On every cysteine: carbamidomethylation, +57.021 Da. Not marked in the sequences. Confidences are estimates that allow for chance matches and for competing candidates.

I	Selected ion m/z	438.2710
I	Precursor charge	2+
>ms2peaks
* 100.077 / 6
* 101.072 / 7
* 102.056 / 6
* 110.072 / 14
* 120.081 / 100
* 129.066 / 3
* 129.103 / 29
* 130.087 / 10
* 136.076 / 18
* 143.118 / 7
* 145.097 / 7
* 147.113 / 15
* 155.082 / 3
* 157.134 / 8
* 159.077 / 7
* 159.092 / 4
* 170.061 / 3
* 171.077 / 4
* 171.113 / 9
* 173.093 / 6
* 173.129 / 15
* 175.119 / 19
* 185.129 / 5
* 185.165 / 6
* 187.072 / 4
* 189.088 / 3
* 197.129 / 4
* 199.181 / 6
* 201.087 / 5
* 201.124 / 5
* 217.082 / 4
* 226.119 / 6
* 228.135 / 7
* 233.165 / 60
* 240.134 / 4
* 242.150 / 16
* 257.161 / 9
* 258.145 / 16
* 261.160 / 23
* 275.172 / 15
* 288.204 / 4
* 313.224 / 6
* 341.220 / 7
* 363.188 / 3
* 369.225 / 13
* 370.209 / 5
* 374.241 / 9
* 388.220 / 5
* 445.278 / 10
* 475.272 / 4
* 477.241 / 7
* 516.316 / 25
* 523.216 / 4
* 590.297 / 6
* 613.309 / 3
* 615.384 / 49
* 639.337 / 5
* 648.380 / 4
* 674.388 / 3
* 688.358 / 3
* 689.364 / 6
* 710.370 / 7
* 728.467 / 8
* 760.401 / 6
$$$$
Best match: FLVAAVQK (very high)
Formula: C42H70N10O10; Mass error: -0.2 ppm; Intensity explained: 62%; Bonds covered: 7 of 7; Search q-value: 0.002; Protein: ATP-dependent DEAD/H RNA helicase, putative (Tb03.48O8.220, Q582X2); Protein positions: 103-110; Protein's organism: Trypanosoma brucei; Neutral mass: 874.527 Da; Stretches of unproven order: none
Matched peaks: [(147.113, "y1"), (275.172, "y2"), (374.241, "y3"), (445.278, "y4"), (516.316, "y5"), (615.384, "y6"), (728.467, "y7"), (261.160, "b2"), (129.103, "y1-H2O"), (130.087, "y1-NH3"), (257.161, "y2-H2O"), (258.145, "y2-NH3"), (233.165, "a2"), (143.118, "internal-VA-CO"), (171.113, "internal-VA"), (228.135, "internal-VQ"), (242.150, "internal-VAA"), (341.220, "internal-VAAV"), (370.209, "internal-AAVQ"), (101.072, "immonium Q"), (120.081, "immonium F")]

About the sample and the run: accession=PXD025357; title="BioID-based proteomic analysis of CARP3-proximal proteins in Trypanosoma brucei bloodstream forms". Source species: Trypanosoma brucei. Sample details: material: cells; time: bloodstream form. Digested with trypsin. MS instrument: Q Exactive. The peak lists were processed by MaxQuant, which moves fragments of known charge to their 1+ m/z.